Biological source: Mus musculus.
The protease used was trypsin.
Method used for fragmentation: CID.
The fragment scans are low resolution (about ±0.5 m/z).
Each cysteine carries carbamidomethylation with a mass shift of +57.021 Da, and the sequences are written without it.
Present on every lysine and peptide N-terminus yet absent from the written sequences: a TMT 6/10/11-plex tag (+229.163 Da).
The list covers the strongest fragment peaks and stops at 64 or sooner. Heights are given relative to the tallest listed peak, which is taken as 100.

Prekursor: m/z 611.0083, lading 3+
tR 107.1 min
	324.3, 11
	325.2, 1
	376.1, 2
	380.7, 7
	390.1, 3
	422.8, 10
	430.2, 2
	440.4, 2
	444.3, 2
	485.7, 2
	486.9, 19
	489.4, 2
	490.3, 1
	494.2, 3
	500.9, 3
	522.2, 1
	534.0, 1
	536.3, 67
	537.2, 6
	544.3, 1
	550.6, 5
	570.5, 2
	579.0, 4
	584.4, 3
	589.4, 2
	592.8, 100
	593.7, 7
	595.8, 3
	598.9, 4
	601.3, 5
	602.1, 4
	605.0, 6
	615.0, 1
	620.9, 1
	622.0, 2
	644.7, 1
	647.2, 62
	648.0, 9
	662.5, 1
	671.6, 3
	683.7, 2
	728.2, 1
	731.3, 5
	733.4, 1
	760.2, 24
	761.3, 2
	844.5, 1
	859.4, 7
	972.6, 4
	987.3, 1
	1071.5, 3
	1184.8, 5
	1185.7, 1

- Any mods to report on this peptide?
  No, none.

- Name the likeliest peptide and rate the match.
  TGVPFLQVIPCSQR
Assignment confidence: near certain
Close rivals: none close

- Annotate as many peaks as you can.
  390.1 y3, 647.2 y5, 324.3 y5++, 760.2 y6, 380.7 y6++, 859.4 y7, 430.2 y7++, 494.2 y8++, 550.6 y9++, 584.4 b4, 731.3 b5, 422.8 b6++, 972.6 b7, 486.9 b7++, 1071.5 b8, 536.3 b8++, 1184.8 b9, 592.8 b9++, 605.0 precursor-H2O+++, 648.0 y5 isotope, 761.3 y6 isotope, 1185.7 b9 isotope

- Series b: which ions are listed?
  b4, b5, b6, b7, b8 and b9.

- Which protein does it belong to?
  WD repeat-containing protein 11 (Wdr11, Q8K1X1), residues 287 to 300.

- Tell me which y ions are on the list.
  y3, y5, y6, y7, y8 and y9.